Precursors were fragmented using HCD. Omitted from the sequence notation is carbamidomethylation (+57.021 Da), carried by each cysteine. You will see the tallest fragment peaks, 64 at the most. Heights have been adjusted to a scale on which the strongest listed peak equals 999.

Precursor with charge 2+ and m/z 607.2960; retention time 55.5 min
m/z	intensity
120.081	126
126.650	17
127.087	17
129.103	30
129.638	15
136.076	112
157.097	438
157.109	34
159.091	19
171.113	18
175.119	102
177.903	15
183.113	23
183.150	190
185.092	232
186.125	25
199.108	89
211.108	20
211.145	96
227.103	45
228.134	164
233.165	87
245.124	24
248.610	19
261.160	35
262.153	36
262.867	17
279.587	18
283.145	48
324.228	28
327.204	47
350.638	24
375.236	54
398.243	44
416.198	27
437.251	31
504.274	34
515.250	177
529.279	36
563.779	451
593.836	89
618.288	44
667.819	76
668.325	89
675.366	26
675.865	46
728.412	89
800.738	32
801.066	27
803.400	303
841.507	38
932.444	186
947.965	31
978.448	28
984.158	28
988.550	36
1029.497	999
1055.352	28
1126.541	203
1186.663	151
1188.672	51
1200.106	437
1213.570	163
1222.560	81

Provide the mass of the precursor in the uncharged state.
Computed: 1212.577 Da. Method: (m/z − 1.00728) × 2.

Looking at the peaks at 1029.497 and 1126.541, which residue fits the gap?
The gap comes to 97.044. The residue that fits is proline (P), residue mass 97.053.

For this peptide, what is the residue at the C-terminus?
R, that is, arginine.

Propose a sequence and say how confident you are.
SPPEGNQEISR
Posterior probability: 99%

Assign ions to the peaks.
1029.497 (y9); 563.779 (y10^2); 157.097 (a2); 803.400 (y7); 185.092 (b2); 1126.541 (y10); 932.444 (y8); 515.250 (y9^2); 175.119 (y1); 199.108 (internal PE-CO); 375.236 (y3); 227.103 (internal PE); 262.153 (y2); 504.274 (y4); 157.109 (y1-H2O); 245.124 (y2-NH3)

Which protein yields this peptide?
Ceramide transfer protein (CERT1, Q9Y5P4), residues 560 to 570.

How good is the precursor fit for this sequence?
m/z (calc) = 607.2940; error = +3.3 ppm.